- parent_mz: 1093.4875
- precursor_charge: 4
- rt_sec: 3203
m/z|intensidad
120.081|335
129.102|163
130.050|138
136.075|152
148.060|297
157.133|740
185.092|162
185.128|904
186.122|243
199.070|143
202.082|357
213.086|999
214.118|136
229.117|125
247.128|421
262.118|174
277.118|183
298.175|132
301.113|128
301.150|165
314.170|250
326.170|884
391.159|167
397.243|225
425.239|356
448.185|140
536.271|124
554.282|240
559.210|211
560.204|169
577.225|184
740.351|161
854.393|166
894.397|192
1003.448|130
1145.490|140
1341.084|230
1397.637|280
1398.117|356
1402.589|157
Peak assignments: immonium F (120.081) | y1-H2O (130.050) | immonium Y (136.075) | y1 (148.060) | a2 (157.133) | b2 (185.128) | y2-H2O (229.117) | y2 (247.128) | GEN internal (301.113) | SNV internal (301.150) | b3 (314.170) | DIP internal (326.170) | ENF internal (391.159) | PDLV internal (425.239) | PDLVE internal (554.282) | b24^3 (894.397) | b24^2 (1341.084)
Rank 1: LAESYQNMQKQAGAEGKKDEDEDDIPDLVEGENFESNVE (uncertain)

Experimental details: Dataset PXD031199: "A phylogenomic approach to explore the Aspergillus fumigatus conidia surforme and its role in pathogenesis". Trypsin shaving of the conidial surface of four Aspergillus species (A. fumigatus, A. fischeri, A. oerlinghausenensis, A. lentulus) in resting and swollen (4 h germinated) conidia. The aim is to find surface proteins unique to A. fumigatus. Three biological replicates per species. Sample details: material: conidial surface peptides (trypsin shaving); medium: potato dextrose agar. Digestion of the proteins employed trypsin. For these measurements the instrument was Q Exactive HF.